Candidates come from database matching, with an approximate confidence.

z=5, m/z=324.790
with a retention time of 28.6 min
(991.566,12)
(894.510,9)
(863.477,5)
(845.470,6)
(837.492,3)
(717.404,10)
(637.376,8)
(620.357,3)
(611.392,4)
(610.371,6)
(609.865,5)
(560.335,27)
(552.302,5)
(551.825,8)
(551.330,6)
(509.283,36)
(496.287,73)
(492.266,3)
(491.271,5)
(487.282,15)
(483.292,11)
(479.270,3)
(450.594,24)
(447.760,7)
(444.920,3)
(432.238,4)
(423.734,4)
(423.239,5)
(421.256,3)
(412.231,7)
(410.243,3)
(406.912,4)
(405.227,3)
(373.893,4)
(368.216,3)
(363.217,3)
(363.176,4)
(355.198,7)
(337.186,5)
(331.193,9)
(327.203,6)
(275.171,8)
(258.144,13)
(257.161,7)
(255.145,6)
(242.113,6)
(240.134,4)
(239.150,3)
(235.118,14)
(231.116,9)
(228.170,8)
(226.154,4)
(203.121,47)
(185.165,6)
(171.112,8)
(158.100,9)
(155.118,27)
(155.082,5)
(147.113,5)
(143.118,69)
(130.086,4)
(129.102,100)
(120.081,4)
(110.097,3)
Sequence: GLVMVKPGSIKPHQK with an M+1 precursor
ID confidence: probable
Runners-up: nothing close
PTMs: none; Chemical formula: C73H127N21O18S; Matched intensity: 81%; Protein's organism: Homo sapiens; Residues whose order the peaks leave open: G1-L2, S9-I10
Peak identities: 147.113 is y1+ +K | 275.171 is y2+ +Q | 412.231 is y3+ +H | 509.283 is y4+ +P | 255.145 is y4++ | 637.376 is y5+ +K | 837.492 is y7+ +SI | 894.510 is y8+ +G | 447.760 is y8++ | 991.566 is y9+ +P | 496.287 is y9++ | 331.193 is y9+++ | 560.335 is y10++ +K | 373.893 is y10+++ | 609.865 is y11++ +V | 406.912 is y11+++ | 450.594 is y12+++ +M | 171.112 is b2+ +GL | 129.102 is y1-H2O+ | 130.086 is y1-NH3+ | 257.161 is y2-H2O+ | 258.144 is y2-NH3+ | 491.271 is y4-H2O+ | 410.243 is y7-H2O++ | 487.282 is y9-H2O++ | 551.330 is y10-H2O++ | 551.825 is y10-NH3++ | 610.371 is b6-H2O+ | 143.118 is a2+ | 155.082 is internal PG | 203.121 is internal VM-CO | 226.154 is internal KP | 228.170 is internal VK | 231.116 is internal VM | 235.118 is internal PH | 242.113 is internal PGS | 355.198 is internal PGSI | 363.176 is internal PHQ | 483.292 is internal PGSIK

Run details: Organism: Homo sapiens. Digestion of the proteins employed trypsin. How were the ions fragmented? By HCD.